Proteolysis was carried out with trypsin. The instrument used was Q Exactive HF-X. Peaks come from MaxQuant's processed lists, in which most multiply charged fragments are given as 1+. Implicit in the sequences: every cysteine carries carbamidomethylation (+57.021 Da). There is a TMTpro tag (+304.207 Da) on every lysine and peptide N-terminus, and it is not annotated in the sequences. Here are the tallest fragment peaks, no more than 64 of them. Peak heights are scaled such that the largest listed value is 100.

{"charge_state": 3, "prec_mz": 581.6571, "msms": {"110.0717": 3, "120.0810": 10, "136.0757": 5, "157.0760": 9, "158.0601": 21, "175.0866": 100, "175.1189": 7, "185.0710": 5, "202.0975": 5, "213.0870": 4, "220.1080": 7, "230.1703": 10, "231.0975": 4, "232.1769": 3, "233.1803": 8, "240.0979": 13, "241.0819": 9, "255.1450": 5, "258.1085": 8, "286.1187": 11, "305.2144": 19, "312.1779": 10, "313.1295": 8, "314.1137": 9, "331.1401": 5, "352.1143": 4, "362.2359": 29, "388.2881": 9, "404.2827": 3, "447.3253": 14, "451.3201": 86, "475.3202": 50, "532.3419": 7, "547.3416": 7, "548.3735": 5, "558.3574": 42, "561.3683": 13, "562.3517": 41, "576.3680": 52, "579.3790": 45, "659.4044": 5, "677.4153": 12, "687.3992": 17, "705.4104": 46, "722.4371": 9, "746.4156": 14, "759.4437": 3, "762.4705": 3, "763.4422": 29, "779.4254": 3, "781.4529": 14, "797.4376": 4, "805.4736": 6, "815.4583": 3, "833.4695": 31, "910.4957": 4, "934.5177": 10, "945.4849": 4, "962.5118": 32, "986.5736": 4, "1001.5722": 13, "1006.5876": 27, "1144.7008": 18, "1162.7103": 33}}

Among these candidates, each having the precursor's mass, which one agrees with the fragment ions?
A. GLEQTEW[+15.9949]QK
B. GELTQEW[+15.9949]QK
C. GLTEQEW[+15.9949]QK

Option C. The number of matched b and y ions is 8 for A, 8 for B and 10 for C.

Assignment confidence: probable
Peak identities: 451.3201 y(1) | 579.3790 y(2) | 781.4529 y(3) | 910.4957 y(4) | 362.2359 b(1) | 475.3202 b(2) | 576.3680 b(3) | 705.4104 b(4) | 833.4695 b(5) | 962.5118 b(6) | 561.3683 y(2)-H2O | 562.3517 y(2)-NH3 | 763.4422 y(3)-H2O | 558.3574 b(3)-H2O | 687.3992 b(4)-H2O | 815.4583 b(5)-H2O | 945.4849 b(6)-NH3 | 447.3253 a(2) | 548.3735 a(3) | 677.4153 a(4) | 805.4736 a(5) | 934.5177 a(6) | 213.0870 int(TE-H2O) | 231.0975 int(TE) | 240.0979 int(EQ-H2O) | 258.1085 int(EQ) | 331.1401 int(W[+15.9949]Q) | 305.2144 intact tag